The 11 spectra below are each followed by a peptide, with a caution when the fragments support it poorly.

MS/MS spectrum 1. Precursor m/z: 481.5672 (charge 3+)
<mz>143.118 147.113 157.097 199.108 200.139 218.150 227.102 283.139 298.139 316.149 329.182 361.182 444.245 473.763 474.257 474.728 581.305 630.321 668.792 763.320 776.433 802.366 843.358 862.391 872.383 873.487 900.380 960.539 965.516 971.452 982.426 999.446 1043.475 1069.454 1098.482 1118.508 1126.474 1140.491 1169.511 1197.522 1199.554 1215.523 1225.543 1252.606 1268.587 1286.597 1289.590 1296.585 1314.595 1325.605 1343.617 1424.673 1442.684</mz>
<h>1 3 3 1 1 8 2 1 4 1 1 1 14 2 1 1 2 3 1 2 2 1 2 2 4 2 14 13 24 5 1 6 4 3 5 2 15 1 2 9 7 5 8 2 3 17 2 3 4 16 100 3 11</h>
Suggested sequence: VGSKC[+57.0215]C[+57.0215]K[+42.0106]HPEAK [moderate] / VGSK[+42.0106]C[+57.0215]C[+57.0215]KHPEAK [very weak]
The peaks do not settle the modification site.
Ion assignments (best match): 1343.617: y11, 1286.597: y10, 1325.605: y11-18, 444.245: y4, 1442.684: parent, 218.150: y2, 1225.543: b10, 1199.554: y9, 999.446: b8, 971.452: a8, 298.139: PEA internal, 157.097: b2, 1296.585: b11, 1268.587: y10-18, 147.113: y1, 227.102: PE internal, 862.391: b7, 581.305: y5, 143.118: imm K(ac), 982.426: b8-17, 199.108: PE-28 internal, 200.139: y2-18, 329.182: y3-18

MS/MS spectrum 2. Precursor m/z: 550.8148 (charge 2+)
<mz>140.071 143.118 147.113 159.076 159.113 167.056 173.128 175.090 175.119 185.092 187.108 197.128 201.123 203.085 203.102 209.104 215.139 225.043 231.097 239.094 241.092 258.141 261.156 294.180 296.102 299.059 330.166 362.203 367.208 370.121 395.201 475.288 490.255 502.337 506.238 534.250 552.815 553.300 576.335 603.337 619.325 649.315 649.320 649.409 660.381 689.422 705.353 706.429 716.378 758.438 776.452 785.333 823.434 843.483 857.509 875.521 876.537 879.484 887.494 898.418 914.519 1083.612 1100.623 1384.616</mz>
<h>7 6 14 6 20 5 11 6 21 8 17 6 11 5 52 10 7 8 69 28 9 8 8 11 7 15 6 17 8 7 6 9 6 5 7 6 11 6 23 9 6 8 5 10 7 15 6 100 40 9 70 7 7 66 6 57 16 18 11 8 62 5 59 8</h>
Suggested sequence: SVAHGFLITR [very strong]
Elemental formula: C50H81N15O13
Calculated mass: 1099.6138 Da
Error: +1.1 ppm
Bonds covered: 6 of 9
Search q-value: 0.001
Ion assignments: 706.429: y6, 843.483: y7, 914.519: y8, 1100.623: parent, 175.119: y1, 159.113: a2, 187.108: b2, 649.409: y5, 475.288: FLIT internal, 258.141: b3, 367.208: a4, 395.201: b4, 502.337: y4

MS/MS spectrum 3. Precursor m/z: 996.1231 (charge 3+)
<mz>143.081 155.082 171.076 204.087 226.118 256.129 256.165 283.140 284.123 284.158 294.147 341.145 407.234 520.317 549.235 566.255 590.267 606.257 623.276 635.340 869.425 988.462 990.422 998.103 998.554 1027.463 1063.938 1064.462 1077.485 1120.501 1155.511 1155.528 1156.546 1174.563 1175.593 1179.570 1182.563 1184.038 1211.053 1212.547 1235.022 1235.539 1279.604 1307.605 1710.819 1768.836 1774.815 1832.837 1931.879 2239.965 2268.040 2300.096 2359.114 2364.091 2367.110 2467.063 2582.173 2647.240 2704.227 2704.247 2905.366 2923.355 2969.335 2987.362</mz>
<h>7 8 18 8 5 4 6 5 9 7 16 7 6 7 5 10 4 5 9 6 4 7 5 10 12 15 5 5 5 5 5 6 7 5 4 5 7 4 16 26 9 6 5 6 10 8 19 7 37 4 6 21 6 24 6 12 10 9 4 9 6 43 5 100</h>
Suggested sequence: GPEGPQGPP[+15.9949]GHQGPP[+15.9949]GP[+15.9949]DEC[+57.0215]EILDIIM[+15.9949]K [very weak] / GPEGPQGPP[+15.9949]GHQGP[+15.9949]P[+15.9949]GPDEC[+57.0215]EILDIIM[+15.9949]K [very weak]
The peaks do not settle the modification site.
Ion assignments (best match): 1212.547: b13, 2364.091: y21, 1774.815: y15, 294.147: y2, 1211.053: y22(2+), 1027.463: b11, 2467.063: b24, 1710.819: y15-64, 566.255: b6, 284.123: b3, 623.276: b7, 155.082: b2, 1182.563: y21(2+), 520.317: y4, 341.145: b4, 407.234: y3, 635.340: y5, 1279.604: y10, 1155.511: b12, 549.235: b6-17, 606.257: b7-17, 283.140: GPQ internal, 1077.485: y19(2+), 256.129: a3, 590.267: PP[+15.9949]GHQG internal

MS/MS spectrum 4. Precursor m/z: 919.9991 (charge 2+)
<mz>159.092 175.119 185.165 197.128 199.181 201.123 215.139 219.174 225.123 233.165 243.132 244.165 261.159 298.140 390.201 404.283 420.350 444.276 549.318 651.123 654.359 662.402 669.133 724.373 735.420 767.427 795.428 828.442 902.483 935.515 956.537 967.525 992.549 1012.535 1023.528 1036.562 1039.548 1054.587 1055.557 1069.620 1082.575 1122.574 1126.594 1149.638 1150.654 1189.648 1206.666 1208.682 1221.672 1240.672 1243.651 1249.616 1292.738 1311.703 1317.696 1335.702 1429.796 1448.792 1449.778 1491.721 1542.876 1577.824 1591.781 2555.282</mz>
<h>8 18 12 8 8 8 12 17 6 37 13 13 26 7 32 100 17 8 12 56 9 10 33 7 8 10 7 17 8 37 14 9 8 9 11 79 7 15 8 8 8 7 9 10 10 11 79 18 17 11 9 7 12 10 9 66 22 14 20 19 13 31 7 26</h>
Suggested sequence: FIELEGLTC[+57.0215]LLNFLR as its M+1 isotope [very strong]
Elemental formula: C85H136N20O23S
Calculated mass: 1836.9808 Da
Bonds covered: 10 of 14
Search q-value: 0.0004
Ion assignments: 1206.666: y10, 1036.562: y8, 1335.702: y11, 935.515: y7, 233.165: a2, 390.201: b3, 1577.824: y13, 261.159: b2, 175.119: y1, 1448.792: y12, 243.132: IE internal, 549.318: y4, 215.139: LT internal, 1189.648: y10-17, 1149.638: y9, 662.402: y5, 1317.696: y11-18, 197.128: LT-18 internal, 225.123: IE-18 internal

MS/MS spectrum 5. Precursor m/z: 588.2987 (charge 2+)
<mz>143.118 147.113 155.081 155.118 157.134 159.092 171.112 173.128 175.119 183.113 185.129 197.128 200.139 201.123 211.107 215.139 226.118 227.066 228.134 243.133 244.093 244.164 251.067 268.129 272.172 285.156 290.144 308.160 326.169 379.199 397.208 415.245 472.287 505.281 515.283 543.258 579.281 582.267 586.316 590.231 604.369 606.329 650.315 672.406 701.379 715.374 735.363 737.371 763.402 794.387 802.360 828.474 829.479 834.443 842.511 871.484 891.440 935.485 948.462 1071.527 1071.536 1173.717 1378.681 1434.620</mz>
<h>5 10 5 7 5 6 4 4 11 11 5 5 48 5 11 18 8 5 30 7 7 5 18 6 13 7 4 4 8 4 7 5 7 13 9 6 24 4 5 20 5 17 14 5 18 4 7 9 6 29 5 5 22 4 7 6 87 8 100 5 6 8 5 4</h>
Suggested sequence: NLGPGMTK[+27.9949]MAK [strong]
Elemental formula: C49H86N14O15S2
Calculated mass: 1174.5839 Da
Error: -0.9 ppm
Bonds covered: 7 of 10
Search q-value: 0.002
Ion assignments: 948.462: y9, 891.440: y8, 200.139: a2, 228.134: b2, 794.387: y7, 606.329: y5, 505.281: y4, 211.107: b2-17, 147.113: y1, 737.371: y6, 285.156: b3, 543.258: PGMTK[+27.9949] internal, 268.129: b3-17, 143.118: LG-28 internal, 155.081: GP internal, 201.123: y2-17, 171.112: LG internal

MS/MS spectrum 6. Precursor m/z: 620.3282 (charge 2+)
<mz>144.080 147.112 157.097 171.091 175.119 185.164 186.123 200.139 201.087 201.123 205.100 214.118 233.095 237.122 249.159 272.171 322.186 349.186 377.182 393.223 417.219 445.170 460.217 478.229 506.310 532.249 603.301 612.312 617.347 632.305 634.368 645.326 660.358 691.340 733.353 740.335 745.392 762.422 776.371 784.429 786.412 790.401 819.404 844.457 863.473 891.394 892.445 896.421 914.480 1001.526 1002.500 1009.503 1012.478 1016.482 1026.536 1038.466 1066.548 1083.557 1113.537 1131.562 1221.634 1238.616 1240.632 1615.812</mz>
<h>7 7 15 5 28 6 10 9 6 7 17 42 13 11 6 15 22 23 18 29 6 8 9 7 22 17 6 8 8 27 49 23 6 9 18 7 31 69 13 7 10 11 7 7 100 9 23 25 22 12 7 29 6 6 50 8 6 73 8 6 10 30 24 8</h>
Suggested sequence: K[+27.9949]GYTQQLAFR [moderate] / [+27.9949]-KGYTQQLAFR [very weak]
The peaks do not settle the modification site.
Ion assignments (best match): 863.473: y7, 1083.557: y9, 762.422: y6, 1026.536: y8, 634.368: y5, 214.118: b2, 745.392: y6-17, 393.223: y3, 1009.503: y8-17, 175.119: y1, 349.186: a3, 506.310: y4, 322.186: y2, 377.182: b3, 186.123: a2, 460.217: b4-18, 478.229: b4

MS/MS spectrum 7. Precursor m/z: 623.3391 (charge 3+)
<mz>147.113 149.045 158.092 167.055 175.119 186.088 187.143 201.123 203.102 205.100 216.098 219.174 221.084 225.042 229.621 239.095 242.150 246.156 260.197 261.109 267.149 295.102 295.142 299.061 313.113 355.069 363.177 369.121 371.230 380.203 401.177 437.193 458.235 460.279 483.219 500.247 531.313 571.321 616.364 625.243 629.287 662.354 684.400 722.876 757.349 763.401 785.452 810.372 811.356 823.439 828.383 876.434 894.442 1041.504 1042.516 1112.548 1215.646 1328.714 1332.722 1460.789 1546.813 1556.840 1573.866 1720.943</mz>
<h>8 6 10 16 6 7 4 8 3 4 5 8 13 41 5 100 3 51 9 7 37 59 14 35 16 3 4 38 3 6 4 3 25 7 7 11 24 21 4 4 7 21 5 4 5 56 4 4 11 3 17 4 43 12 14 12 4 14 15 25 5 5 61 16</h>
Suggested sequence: unassigned

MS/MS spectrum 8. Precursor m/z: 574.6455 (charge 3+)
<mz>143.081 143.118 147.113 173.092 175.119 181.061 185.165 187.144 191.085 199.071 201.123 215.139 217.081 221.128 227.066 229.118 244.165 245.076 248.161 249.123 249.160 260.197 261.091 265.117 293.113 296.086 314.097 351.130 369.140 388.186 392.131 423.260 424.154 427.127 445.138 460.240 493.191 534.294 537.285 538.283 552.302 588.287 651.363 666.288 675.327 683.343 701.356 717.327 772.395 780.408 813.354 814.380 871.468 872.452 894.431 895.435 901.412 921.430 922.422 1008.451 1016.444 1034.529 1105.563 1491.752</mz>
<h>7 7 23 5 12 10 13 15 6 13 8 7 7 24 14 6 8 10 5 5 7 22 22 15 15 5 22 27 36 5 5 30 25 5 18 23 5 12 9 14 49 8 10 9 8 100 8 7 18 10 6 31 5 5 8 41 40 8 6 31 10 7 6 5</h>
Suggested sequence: VIQYLAYVASSHK[+27.9949]SK [weak]
Ion assignments: 683.343: y6-18, 147.113: y1, 772.395: y7, 185.165: a2, 701.356: y6, 1034.529: y9, 1105.563: y10, 871.468: y8, 1491.752: y13-18

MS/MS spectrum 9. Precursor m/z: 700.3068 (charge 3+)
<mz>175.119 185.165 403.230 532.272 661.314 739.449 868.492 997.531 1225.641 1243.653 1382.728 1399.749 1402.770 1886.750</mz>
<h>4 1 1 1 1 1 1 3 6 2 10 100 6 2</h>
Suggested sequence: VLAVNQENEHLMEDYEK and a calcium ion in place of two protons (+37.947 Da), position not fixed by the fragments [very weak]
Ion assignments: 1886.750: y15, 185.165: a2

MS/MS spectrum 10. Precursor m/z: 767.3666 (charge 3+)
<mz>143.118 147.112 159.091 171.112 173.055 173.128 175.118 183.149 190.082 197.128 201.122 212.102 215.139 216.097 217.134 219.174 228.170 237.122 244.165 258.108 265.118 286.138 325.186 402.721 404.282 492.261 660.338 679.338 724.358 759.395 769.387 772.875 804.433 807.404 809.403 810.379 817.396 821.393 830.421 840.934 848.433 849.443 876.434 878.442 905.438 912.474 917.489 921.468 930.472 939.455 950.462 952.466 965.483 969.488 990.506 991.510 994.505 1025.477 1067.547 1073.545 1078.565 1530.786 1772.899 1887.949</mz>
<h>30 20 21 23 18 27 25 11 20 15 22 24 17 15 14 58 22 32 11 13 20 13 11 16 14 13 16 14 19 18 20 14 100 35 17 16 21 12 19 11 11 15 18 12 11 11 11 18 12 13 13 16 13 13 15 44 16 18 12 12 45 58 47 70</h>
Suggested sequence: QEPMLFALAIC[+57.0215]SQC[+57.0215]SDISTK as its M+1 isotope [very weak] / YDVGGGERFDSLTDLVEHYK [very weak]
More than one peptide fits the precursor and some of the fragments.
Ion assignments (best match): 817.396: b7, 147.112: y1, 1025.477: y9, 810.379: y7, 258.108: b2, 930.472: b8, 912.474: b8-18

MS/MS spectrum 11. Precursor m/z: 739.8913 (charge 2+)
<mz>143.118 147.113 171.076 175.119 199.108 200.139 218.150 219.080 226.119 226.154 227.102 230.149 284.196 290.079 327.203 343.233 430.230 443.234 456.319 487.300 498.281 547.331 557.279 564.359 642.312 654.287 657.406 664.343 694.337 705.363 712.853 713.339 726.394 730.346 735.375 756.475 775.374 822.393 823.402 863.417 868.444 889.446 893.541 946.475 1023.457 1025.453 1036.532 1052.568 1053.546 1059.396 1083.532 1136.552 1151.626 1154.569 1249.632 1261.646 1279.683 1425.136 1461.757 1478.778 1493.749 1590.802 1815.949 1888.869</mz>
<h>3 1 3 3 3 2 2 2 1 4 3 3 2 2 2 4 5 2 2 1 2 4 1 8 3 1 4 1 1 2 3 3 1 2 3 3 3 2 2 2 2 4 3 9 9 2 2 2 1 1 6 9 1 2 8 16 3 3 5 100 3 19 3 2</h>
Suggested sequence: SK[+14.0157]LIC[+57.0215]QATGFSPR [weak]
Ion assignments: 1478.778: parent, 1136.552: y10, 1023.457: y9, 1249.632: y11, 343.233: b3, 175.119: y1, 735.375: y7, 230.149: b2, 456.319: b4, 726.394: b6-18, 664.343: y6

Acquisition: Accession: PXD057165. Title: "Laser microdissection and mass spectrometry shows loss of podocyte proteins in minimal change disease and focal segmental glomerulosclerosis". This one is from Homo sapiens. Observational proteomic study comparing podocyte proteins in laser-microdissected glomeruli from kidney biopsies of adults with minimal change disease and primary focal segmental glomerulosclerosis against membranous nephropathy (proteinuric control) and time-zero kidney transplant biopsies (nonproteinuric control). Each case was processed and analysed separately by label-free LC-MS/MS. Recorded for this sample: material: kidney glomeruli (laser-microdissected, FFPE biopsy); clinical group: membranous nephropathy. Peptides were generated by digestion with trypsin. Analysis was carried out on Q Exactive.